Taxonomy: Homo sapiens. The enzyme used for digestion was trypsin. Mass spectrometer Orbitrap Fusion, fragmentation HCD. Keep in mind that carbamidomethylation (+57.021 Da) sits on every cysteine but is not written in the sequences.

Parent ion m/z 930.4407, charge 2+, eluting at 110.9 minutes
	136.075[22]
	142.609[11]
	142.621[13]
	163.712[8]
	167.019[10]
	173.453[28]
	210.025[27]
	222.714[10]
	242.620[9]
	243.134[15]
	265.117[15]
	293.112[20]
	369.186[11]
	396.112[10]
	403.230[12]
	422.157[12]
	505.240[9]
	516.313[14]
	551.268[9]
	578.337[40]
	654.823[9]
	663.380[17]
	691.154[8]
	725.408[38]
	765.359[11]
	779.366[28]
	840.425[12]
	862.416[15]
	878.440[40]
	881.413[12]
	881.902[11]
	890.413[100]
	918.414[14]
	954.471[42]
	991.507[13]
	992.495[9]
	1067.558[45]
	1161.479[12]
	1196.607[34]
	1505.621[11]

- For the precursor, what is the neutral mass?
  In daltons, 1858.867, from (m/z − 1.00728) × 2.

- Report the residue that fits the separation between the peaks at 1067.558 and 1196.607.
  For a gap of 129.049, the match is glutamate (E), with residue mass 129.043.

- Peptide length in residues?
  15 residues.

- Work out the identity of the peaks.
  136.075,immonium Y
265.117,a2
293.112,b2
422.157,b3
578.337,y5
725.408,y6
840.425,y7
954.471,y8
1067.558,y9
1196.607,y10

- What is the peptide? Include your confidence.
  YEEELEINDFPQTAR[Label:13C(6)] [confident, 99%]

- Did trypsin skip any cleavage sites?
  None present.